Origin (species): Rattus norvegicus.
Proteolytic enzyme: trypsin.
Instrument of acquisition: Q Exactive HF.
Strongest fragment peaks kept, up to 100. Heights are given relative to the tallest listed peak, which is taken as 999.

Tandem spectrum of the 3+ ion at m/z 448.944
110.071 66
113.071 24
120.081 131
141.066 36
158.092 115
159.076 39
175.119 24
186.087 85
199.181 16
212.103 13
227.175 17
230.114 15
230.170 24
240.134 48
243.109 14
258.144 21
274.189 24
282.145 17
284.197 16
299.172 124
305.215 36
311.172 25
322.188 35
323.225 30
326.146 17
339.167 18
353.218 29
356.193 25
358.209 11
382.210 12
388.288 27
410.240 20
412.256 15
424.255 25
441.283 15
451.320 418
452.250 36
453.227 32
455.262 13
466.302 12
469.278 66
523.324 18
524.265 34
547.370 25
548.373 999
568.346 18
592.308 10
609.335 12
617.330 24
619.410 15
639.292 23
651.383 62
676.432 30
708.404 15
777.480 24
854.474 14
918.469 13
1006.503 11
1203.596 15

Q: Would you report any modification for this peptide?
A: Affirmative: a TMTpro tag on K11.

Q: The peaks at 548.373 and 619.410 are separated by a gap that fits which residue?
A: The interval measures 71.037 and matches alanine (A), residue mass 71.037.

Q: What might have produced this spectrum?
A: NALLGVTGAPK[+304.2071] (99%)

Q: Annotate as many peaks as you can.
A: TG-H2O internal at 141.066, a2 at 158.092, TG internal at 159.076, b2 at 186.087, LL-CO internal at 199.181, TGA-H2O internal at 212.103, LL internal at 227.175, TGA internal at 230.114, GVT-H2O internal at 240.134, GVT internal at 258.144, b3-NH3 at 282.145, LLG internal at 284.197, b3 at 299.172, cleaved tag at 305.215, b4 at 412.256, a5 at 441.283, y1 at 451.320, b5-NH3 at 452.250, b5 at 469.278, y2 at 548.373, b6 at 568.346, y3 at 619.410, b7-H2O at 651.383, y4 at 676.432, b8-H2O at 708.404, y5 at 777.480